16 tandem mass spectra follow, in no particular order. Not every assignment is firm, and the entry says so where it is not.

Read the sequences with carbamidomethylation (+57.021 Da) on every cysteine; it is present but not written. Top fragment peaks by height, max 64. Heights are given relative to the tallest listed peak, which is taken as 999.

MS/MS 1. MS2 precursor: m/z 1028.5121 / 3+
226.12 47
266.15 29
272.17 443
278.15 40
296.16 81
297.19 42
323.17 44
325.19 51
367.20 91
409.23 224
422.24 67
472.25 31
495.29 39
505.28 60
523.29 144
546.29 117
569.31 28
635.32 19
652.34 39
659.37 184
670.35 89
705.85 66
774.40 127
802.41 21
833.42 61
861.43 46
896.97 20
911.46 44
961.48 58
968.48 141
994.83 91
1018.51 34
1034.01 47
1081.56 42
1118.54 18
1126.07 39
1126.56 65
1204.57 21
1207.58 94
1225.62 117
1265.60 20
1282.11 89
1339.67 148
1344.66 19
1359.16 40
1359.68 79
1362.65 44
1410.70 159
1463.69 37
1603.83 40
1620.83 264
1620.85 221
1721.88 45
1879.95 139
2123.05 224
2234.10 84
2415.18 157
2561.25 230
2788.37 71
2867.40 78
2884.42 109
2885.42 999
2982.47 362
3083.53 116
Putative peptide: unknown
Measured neutral mass: 3082.514 Da

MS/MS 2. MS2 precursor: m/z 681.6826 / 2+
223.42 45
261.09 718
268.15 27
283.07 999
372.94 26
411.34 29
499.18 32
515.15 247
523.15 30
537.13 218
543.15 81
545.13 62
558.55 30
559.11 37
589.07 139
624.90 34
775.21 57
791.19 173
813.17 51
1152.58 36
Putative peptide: no peptide assigned
Measured neutral mass: 1361.351 Da

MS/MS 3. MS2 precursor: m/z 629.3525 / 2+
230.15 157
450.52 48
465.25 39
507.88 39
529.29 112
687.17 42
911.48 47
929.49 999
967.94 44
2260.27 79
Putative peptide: VTKPGLGLEMGR
Estimated confidence: tentative, 60%
Other possibilities: none found
Measured neutral mass: 1256.690 Da
Fragment assignments: y9 929.49, internal-TK 230.15, y10++ 529.29, y9-H2O 911.48, y9++ 465.25

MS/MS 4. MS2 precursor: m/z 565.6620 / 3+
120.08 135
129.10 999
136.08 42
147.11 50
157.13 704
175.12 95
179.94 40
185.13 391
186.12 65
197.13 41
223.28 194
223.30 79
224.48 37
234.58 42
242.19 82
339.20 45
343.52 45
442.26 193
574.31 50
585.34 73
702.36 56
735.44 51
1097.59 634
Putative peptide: ALATIKPAQVQWNVR
Estimated confidence: fairly confident, 90%
Other possibilities: none found
Error: +0.8 ppm
Explained intensity: 50%
Species: Nitrososphaera viennensis
Measured neutral mass: 1693.964 Da
Stretches of unproven order: A1-L2, A3-K6, P7-V10, W12-V14
Fragment assignments: a2 157.13, y9 1097.59, b2 185.13, y1 175.12, internal-IK 242.19, y5 702.36, y4 574.31, b4-H2O 339.20

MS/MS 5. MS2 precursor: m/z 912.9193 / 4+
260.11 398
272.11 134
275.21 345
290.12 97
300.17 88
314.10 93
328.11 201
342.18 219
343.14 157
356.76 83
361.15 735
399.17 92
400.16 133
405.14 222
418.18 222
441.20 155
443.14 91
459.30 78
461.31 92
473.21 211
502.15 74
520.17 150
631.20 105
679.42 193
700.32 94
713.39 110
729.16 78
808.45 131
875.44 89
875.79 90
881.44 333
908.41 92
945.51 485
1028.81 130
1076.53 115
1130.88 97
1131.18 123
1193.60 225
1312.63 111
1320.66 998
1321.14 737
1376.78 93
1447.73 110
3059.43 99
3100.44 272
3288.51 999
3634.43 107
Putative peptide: unidentified
Measured neutral mass: 3647.648 Da

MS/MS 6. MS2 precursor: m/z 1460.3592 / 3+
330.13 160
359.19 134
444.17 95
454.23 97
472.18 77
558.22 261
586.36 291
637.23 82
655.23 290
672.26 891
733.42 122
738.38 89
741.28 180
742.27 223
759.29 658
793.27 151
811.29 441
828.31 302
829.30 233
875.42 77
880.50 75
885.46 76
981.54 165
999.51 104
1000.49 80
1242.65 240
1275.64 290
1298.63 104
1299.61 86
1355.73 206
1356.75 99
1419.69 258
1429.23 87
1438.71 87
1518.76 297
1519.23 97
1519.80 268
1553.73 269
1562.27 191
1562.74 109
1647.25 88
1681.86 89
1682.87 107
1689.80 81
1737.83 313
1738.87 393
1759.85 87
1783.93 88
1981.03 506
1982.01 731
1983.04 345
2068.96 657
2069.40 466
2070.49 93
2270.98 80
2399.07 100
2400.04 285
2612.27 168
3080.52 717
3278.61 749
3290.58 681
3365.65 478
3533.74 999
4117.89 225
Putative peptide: (ac)-SAENNNSSPASPTPQPHQQQQQPTTYYLNFTFFKVDPK
Estimated confidence: confident, 99%
Other possibilities: none found
Error: -0.2 ppm
Explained intensity: 54%
Species: Nitrososphaera viennensis
Measured neutral mass: 4378.056 Da
Stretches of unproven order: S1-E3, P9-A10, P12-T13, P14-Q21, P23-T25, N29-F30, K34-V35, D36-K38
Fragment assignments: y30 3533.74, b6 672.26, y27 3278.61, y25 3080.52, b7 759.29, y16 1981.03, y28 3365.65, b8-H2O 828.31, y5 586.36, b6-NH3 655.23, b5 558.22, y23-NH3++ 1419.69, y10 1242.65, b8-NH3 829.30, b36-H2O 4117.89, b7-NH3 742.27, y11 1355.73, b7-H2O 741.28, y8 981.54, b3 330.13, y3 359.19, y6 733.42, b22 2399.07, internal-PASPT 454.23, b4 444.17, y13 1681.86, b21 2270.98, internal-ENNN 472.18, y7 880.50

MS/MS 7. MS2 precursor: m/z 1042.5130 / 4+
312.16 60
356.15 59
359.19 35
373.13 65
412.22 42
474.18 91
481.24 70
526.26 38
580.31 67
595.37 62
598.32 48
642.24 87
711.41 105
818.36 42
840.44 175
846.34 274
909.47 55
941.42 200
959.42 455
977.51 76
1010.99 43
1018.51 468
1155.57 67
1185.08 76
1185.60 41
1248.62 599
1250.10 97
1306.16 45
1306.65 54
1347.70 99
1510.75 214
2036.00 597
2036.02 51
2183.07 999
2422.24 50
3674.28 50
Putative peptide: NEETWWIPVGSASVIESVFPEEGLYVGVDHNMAHVLR
Estimated confidence: fairly confident, 90%
Other possibilities: none found
Error: +0.5 ppm
Explained intensity: 83%
Species: Nitrososphaera viennensis
Measured neutral mass: 4166.023 Da
Stretches of unproven order: N1-E3, P8-V14, I15-E16, S17-V18, P20-L24, G27-D29, N31-M32, A33-R37
Fragment assignments: y19 2183.07, y11 1248.62, y18 2036.00, y18++ 1018.51, b7 959.42, b6 846.34, y13 1510.75, b7-H2O 941.42, y7 840.44, y12 1347.70, b4 474.18, b5-H2O 642.24, y8 977.51, y21++ 1185.08, b3 373.13, y5 595.37, internal-PEE 356.15, y23++ 1306.16, y7-NH3++ 412.22

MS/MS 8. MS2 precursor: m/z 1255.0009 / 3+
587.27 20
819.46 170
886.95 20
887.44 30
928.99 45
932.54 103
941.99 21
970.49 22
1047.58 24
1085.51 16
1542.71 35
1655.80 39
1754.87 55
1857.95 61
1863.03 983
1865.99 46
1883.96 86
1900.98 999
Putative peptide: unidentified
Measured neutral mass: 3761.981 Da

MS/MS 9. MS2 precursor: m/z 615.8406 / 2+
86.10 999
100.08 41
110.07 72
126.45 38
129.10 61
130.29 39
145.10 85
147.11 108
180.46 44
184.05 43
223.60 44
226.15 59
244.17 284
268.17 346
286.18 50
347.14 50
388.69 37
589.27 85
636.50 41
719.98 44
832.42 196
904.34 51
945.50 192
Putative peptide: ATILESCVIPK
Estimated confidence: leaning, 80%
Other possibilities: none found
Measured neutral mass: 1229.667 Da
Fragment assignments: Imm-L/I 86.10, b3-H2O 268.17, y2 244.17, y7 832.42, y8 945.50, y1 147.11, a2 145.10, y1-H2O 129.10, y2-H2O 226.15, internal-SCV 347.14, b3 286.18

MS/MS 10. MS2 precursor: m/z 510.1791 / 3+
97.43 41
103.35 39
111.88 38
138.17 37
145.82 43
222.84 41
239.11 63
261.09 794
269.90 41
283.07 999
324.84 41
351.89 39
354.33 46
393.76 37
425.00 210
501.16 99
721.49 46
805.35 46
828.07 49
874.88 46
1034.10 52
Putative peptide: unidentified
Measured neutral mass: 1527.515 Da

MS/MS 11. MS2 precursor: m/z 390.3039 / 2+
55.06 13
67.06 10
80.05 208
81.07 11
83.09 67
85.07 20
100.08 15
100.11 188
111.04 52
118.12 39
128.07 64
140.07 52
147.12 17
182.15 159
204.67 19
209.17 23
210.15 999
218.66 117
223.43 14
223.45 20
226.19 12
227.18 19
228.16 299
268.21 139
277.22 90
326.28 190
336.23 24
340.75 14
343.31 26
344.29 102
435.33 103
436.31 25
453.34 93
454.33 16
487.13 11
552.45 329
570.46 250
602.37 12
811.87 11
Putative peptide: no confident match
Measured neutral mass: 778.593 Da

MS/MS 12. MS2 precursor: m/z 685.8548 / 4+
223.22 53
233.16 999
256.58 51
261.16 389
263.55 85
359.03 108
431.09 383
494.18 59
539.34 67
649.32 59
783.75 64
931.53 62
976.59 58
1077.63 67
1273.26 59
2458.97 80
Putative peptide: FLMMENAGHGISDFITGKFKQQLK
Estimated confidence: tentative, 60%
Other possibilities: none found
Measured neutral mass: 2739.390 Da
Fragment assignments: a2 233.16, b2 261.16, y9 1077.63, y21+++ 783.75, y8 976.59

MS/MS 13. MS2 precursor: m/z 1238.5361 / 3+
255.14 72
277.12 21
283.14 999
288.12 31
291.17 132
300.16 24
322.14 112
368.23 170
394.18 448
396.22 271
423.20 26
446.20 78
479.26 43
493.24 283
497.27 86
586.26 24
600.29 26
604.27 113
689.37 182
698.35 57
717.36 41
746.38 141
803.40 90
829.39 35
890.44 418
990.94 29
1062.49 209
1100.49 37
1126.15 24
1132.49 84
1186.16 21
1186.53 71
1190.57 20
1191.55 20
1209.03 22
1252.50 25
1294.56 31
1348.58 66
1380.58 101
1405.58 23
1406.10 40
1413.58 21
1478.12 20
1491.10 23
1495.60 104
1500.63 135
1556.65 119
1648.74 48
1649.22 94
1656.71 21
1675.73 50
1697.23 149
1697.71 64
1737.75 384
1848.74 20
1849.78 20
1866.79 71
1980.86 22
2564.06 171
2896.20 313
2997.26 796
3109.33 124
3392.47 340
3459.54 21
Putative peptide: no confident match
Measured neutral mass: 3712.586 Da

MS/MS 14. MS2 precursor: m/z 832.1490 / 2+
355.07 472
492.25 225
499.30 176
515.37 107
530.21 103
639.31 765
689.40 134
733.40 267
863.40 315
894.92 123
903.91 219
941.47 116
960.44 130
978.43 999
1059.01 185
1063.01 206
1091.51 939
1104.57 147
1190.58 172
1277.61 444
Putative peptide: unidentified
Measured neutral mass: 1662.283 Da

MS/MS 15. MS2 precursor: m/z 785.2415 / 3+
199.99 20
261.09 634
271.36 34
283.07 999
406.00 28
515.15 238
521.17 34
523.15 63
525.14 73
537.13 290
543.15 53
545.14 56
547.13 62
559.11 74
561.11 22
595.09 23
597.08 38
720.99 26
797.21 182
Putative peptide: none found
Measured neutral mass: 2352.703 Da

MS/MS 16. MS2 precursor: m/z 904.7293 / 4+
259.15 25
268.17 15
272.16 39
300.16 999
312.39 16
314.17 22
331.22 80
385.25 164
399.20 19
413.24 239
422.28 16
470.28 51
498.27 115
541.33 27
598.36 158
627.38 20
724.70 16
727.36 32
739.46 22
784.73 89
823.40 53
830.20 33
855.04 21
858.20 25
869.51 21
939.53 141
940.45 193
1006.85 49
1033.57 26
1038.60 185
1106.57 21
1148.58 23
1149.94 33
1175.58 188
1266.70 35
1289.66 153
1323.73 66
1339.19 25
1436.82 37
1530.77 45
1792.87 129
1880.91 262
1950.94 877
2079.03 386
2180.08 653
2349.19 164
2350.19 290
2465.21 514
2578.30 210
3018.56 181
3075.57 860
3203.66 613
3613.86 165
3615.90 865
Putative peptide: unknown
Measured neutral mass: 3614.888 Da

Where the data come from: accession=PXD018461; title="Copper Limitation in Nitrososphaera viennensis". The sample was sourced from Nitrososphaera viennensis EN76. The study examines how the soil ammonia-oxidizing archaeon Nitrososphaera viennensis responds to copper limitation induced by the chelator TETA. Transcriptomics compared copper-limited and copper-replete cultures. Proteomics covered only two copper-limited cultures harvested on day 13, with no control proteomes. The sample was digested using trypsin. Spectra were acquired on Q Exactive Plus. Peaks come from MaxQuant's processed lists, in which most multiply charged fragments are given as 1+.